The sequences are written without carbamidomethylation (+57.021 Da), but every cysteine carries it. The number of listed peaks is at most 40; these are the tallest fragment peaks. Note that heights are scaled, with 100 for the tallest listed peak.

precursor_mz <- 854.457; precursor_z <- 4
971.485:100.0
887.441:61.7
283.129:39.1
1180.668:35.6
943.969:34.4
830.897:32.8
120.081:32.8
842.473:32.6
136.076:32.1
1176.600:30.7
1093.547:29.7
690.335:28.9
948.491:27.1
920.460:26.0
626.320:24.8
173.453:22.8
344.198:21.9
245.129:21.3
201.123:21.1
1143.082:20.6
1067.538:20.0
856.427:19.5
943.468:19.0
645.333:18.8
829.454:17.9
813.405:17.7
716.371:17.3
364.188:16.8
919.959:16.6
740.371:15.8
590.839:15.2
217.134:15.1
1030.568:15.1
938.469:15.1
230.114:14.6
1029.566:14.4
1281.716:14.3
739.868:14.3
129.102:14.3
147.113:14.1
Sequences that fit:
1. TFHVTHDLLEEGVFVNPVVTPAVAPQDTLIR (60%)
Peak identities: 120.081: imm(F); 590.839: y11 2+; 690.335: b12 2+; 739.868: b13 2+; 740.371: b13 2+ 13C; 813.405: b14 2+; 842.473: y7; 919.959: b16 2+; 920.460: b16 2+ 13C; 1180.668: y11; 1281.716: y12

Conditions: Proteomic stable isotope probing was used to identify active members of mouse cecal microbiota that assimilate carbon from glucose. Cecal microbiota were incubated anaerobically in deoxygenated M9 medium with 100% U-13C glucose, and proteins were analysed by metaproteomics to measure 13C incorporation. The peptides come from proteins digested with trypsin. Spectra were recorded on Orbitrap Fusion Lumos using HCD fragmentation.